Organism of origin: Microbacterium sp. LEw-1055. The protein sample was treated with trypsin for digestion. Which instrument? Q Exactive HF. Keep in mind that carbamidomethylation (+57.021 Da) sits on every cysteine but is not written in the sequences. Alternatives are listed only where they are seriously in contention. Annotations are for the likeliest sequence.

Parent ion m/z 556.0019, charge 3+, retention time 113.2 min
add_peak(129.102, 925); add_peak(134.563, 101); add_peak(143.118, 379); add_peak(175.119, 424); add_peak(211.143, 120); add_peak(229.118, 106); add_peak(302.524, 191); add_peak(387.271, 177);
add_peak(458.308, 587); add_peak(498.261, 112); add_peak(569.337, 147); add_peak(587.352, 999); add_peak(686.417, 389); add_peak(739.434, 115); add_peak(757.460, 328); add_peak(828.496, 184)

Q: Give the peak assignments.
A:
mz,ion
175.119,y1
211.143,internal-PL
229.118,internal-VE
387.271,y3
458.308,y4
569.337,y5-H2O
587.352,y5
686.417,y6
739.434,b7
757.460,y7
828.496,y8

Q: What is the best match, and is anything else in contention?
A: LKPLSEAVAAVEAIVR
Match probability: 0.98

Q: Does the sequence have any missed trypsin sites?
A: No missed cleavages.

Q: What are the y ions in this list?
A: y1, y3, y4, y5, y6, y7 and y8.